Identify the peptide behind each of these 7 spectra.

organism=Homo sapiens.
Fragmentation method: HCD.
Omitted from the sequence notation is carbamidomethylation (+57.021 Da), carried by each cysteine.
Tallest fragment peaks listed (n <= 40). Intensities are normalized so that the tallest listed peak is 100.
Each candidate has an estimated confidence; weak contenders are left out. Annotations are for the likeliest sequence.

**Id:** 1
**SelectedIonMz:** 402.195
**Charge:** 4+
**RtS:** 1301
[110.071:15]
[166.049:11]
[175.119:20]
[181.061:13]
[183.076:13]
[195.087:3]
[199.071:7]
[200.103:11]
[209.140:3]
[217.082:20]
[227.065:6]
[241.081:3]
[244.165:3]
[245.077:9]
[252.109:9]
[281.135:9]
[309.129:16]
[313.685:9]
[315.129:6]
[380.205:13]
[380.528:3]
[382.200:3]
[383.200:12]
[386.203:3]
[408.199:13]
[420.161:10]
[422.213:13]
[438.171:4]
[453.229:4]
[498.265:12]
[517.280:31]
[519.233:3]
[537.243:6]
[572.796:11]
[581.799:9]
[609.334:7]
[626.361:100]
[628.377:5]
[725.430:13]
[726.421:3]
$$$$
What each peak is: 244.17 (y2 +PK), 626.36 (y5 +PER), 313.69 (y5²⁺), 725.43 (y6 +V), 517.28 (y10²⁺), 581.80 (y11²⁺ +E), 200.10 (b2 +AQ), 315.13 (b3 +D), 609.33 (y5-NH3), 572.80 (y11-H2O²⁺), 183.08 (b2-NH3), 195.09 (internal-GH), 217.08 (internal-DE-CO), 227.07 (internal-DE-H2O), 245.08 (internal-DE), 252.11 (internal-GGH), 309.13 (internal-GGGH), 383.20 (internal-PER), 110.07 (imm. H)
ID: AQDEEGGGHVPERPK
Estimated confidence: very strong

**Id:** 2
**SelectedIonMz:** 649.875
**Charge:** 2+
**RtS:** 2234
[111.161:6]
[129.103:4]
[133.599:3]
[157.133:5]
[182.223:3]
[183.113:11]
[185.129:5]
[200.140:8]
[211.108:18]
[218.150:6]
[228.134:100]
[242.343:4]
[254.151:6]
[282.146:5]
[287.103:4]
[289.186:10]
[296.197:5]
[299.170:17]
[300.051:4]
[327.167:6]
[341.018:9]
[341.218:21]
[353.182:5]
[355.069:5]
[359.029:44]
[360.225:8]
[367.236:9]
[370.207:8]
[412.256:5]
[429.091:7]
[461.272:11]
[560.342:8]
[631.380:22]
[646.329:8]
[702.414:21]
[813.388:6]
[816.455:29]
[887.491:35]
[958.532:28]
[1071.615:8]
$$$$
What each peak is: 218.15 (y2 +AK), 289.19 (y3 +A), 360.23 (y4 +A), 461.27 (y5 +T), 560.34 (y6 +V), 631.38 (y7 +A), 702.41 (y8 +A), 816.46 (y9 +N), 887.49 (y10 +A), 958.53 (y11 +A), 1071.62 (y12 +L), 228.13 (b2 +LN), 341.22 (b3 +L), 412.26 (b4 +A), 129.10 (y1-H2O), 211.11 (b2-NH3), 200.14 (a2), 157.13 (internal-LA-CO), 185.13 (internal-LA), 299.17 (internal-NLA), 370.21 (internal-NLAA)
ID: LNLAANAAVTAAAK
Estimated confidence: very strong

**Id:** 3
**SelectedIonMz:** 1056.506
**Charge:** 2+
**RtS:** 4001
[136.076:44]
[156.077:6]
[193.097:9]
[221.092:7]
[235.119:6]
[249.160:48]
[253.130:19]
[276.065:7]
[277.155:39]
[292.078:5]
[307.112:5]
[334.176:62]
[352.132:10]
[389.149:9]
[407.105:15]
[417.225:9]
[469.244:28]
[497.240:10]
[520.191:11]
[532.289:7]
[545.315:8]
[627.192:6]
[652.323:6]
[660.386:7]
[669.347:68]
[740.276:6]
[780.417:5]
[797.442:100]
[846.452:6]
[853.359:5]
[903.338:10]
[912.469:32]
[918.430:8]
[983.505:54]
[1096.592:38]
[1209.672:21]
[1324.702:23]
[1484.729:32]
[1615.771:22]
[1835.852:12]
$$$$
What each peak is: 156.08 (y1 +H), 253.13 (y2 +P), 669.35 (y5 +PYR), 797.44 (y6 +K), 912.47 (y7 +D), 983.51 (y8 +A), 1096.59 (y9 +L), 1209.67 (y10 +L), 1324.70 (y11 +D), 1484.73 (y12 +C), 1615.77 (y13 +M), 1835.85 (y15 +GY), 918.43 (y15²⁺), 277.16 (b2 +YL), 334.18 (b3 +G), 497.24 (b4 +Y), 903.34 (b7 +MCD), 235.12 (y2-H2O), 652.32 (y5-NH3), 780.42 (y6-NH3), 249.16 (a2), 469.24 (a4), 193.10 (internal-GY-CO), 221.09 (internal-GY), 276.07 (internal-CD), 292.08 (internal-MC), 352.13 (internal-GYM), 389.15 (internal-CDL), 407.11 (internal-MCD), 417.23 (internal-PYR), 520.19 (internal-MCDL), 545.32 (internal-KPYR), 136.08 (imm. Y)
ID: YLGYMCDLLADKPYRPH
Estimated confidence: very strong

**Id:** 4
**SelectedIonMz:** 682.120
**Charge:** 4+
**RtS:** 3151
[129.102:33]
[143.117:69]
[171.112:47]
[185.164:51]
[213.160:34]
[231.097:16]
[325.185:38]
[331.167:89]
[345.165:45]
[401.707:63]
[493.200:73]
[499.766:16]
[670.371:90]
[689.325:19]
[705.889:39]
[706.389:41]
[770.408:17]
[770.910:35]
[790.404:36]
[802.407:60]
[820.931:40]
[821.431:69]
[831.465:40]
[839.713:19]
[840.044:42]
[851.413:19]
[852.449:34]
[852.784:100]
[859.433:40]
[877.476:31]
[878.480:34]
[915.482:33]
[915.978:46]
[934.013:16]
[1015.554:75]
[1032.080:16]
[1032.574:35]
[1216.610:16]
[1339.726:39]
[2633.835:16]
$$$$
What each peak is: 790.40 (y6), 1015.55 (y8 +PK), 1339.73 (y11 +PLN), 670.37 (y11²⁺), 705.89 (y12²⁺ +A), 770.41 (y13²⁺ +E), 820.93 (y14²⁺ +T), 877.48 (y15²⁺ +L), 934.01 (y16²⁺ +L), 852.45 (y22³⁺), 171.11 (b2 +VA), 499.77 (y8-NH3²⁺), 143.12 (a2), 325.19 (internal-PLN), 706.39 (y12²⁺ M+1), 821.43 (y14²⁺ M+1), 852.78 (y22³⁺ M+1)
ID: VAPDEHPILLTEAPLNPKINREKM
Estimated confidence: strong

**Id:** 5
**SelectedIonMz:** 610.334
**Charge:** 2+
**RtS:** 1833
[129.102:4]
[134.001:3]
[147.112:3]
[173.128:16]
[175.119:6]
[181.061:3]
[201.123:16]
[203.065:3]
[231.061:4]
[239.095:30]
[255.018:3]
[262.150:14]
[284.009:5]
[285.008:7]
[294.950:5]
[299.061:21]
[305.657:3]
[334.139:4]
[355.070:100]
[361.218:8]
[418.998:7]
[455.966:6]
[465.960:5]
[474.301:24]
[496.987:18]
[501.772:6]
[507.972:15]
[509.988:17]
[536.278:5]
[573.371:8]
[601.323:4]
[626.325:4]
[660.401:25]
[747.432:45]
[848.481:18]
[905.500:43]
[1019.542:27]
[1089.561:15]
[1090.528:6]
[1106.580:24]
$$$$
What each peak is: 175.12 (y1 +R), 262.15 (y2 +S), 361.22 (y3 +V), 474.30 (y4 +I), 573.37 (y5 +V), 660.40 (y6 +S), 747.43 (y7 +S), 848.48 (y8 +T), 905.50 (y9 +G), 1019.54 (y10 +N), 1106.58 (y11 +S), 201.12 (b2 +IS), 173.13 (a2), 601.32 (precursor-H2O²⁺)
ID: ISNGTSSVIVSR
Estimated confidence: very strong

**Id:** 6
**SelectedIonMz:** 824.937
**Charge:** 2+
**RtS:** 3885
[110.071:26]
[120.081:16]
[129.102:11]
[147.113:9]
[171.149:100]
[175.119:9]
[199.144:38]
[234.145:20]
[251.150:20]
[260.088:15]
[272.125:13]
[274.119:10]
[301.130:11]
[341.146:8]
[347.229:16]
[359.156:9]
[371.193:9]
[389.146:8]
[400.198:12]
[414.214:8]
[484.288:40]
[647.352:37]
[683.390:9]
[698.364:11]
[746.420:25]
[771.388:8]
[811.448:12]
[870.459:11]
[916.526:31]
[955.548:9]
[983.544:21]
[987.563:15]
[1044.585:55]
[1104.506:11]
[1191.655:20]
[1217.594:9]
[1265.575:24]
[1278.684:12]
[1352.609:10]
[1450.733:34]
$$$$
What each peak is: 147.11 (y1 +K), 234.15 (y2 +S), 347.23 (y3 +L), 484.29 (y4 +H), 647.35 (y5 +Y), 746.42 (y6 +V), 916.53 (y8 +GI), 987.56 (y9 +A), 1044.59 (y10 +G), 1191.66 (y11 +F), 1278.68 (y12 +S), 1450.73 (y14 +GD), 199.14 (b2 +VV), 371.19 (b4 +GD), 129.10 (y1-H2O), 171.15 (a2), 251.15 (internal-HL), 260.09 (internal-GDS), 272.13 (internal-VGD), 301.13 (internal-YH), 359.16 (internal-VGDS), 400.20 (internal-VYH), 414.21 (internal-YHL), 110.07 (imm. H), 120.08 (imm. F)
ID: VVGDSFGAGIVYHLSK
Estimated confidence: very strong
Probably mixed in: NFRPAGGAVLHSPGAMFEWGSQR, charge 3, m/z 824.74; its peaks: 175.12 (y1), 771.39 (b8), 870.46 (b9), 983.54 (b10), 1265.58 (y11), 1352.61 (y12)

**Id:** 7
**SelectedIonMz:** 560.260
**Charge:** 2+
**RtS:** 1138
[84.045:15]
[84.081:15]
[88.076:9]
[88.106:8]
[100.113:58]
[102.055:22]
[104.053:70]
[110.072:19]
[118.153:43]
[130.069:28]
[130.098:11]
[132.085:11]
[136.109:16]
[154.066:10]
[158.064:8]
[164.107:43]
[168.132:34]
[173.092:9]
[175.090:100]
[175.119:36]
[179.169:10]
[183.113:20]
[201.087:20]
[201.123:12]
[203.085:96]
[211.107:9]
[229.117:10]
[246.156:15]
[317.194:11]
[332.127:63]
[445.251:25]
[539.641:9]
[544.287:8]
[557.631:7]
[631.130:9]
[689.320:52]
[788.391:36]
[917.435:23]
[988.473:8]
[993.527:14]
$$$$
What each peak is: 175.12 (y1 +R), 246.16 (y2 +A), 317.19 (y3 +A), 445.25 (y4 +Q), 689.32 (y6 +ED), 788.39 (y7 +V), 917.44 (y8 +E), 988.47 (y9 +A), 203.09 (b2 +MA), 332.13 (b3 +E), 175.09 (a2), 173.09 (internal-AE-CO), 201.09 (internal-AE), 201.12 (internal-EV-CO), 211.11 (internal-EV-H2O), 229.12 (internal-EV), 84.05 (imm. E-H2O), 102.06 (imm. E), 104.05 (imm. M)
ID: MAEVEDQAAR
Estimated confidence: very strong